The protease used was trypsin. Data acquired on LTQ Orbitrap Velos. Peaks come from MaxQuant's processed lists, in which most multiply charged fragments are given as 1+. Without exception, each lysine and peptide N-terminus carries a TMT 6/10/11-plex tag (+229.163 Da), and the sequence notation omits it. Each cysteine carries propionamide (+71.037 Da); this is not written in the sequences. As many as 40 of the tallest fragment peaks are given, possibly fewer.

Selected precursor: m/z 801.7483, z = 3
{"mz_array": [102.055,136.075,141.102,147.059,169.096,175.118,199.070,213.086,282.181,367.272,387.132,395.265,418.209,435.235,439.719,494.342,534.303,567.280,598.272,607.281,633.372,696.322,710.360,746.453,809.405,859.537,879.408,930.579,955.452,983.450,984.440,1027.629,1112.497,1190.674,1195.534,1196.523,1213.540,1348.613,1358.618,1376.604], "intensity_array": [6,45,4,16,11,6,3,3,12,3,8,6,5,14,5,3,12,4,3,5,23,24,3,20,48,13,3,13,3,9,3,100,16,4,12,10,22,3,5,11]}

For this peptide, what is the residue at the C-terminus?
R (arginine).

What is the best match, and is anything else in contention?
CYELCETYPALLVVPYR
Probability: 0.99
Other possibilities: none close

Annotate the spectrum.
102.06: E immonium, 136.08: Y immonium, 141.10: PA-CO internal, 169.10: PA internal, 175.12: y1, 282.18: PAL internal, 395.27: PALL internal, 418.21: y3-NH3, 435.24: y3, 534.30: y4, 567.28: b2, 633.37: y5, 696.32: b3, 746.45: y6, 809.41: b4, 859.54: y7, 930.58: y8, 955.45: a5, 983.45: b5, 1027.63: y9, 1112.50: b6, 1195.53: b7-H2O, 1213.54: b7, 1348.61: a8, 1376.60: b8

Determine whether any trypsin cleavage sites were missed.
Count: 0.

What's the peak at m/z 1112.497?
At m/z 1112.497 the ion is b6, which denotes the first 6 residues (CYELCE), charge 1+.

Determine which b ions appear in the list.
b2, b3, b4, b5, b6, b7 and b8.